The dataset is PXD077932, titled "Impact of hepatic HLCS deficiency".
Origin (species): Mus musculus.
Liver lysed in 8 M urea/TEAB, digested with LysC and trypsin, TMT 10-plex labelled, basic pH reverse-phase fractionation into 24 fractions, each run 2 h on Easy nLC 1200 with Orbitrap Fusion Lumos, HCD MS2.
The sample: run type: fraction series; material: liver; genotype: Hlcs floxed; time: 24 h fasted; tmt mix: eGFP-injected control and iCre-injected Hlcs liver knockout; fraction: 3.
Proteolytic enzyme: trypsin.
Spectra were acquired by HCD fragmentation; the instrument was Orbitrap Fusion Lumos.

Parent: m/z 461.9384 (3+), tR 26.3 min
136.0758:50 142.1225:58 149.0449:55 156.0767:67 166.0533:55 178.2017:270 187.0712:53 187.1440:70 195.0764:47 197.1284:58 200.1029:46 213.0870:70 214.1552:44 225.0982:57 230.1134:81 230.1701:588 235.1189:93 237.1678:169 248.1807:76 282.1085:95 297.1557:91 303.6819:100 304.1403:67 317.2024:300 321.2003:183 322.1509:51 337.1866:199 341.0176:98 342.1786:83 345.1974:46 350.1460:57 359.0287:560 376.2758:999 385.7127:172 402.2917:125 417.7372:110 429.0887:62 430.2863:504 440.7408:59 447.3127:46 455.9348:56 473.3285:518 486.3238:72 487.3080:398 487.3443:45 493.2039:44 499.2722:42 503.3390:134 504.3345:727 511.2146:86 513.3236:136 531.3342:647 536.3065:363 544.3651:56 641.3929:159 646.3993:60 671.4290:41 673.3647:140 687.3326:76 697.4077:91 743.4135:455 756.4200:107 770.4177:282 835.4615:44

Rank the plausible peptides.
[+229.1629]-SLTPN[+0.9840]HQK[+229.1629] 0.99

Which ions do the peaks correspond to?
213.0870: internal-PN[+0.9840]; 230.1701: tag ion; 317.2024: b1; 321.2003: y3^2; 350.1460: internal-PN[+0.9840]H; 376.2758: y1; 402.2917: a2; 430.2863: b2; 440.7408: b6^2; 455.9348: parent-H2O^3; 486.3238: y2-H2O; 487.3080: y2-NH3; 503.3390: a3; 504.3345: y2; 513.3236: b3-H2O; 531.3342: b3; 641.3929: y3; 743.4135: b5; 756.4200: y4

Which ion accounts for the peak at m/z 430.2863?
What appears at m/z 430.2863 is b2, namely the first 2 residues (SL), charge 1+.

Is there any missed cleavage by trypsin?
None present.

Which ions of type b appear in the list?
b1, b2, b3, b5 and b6.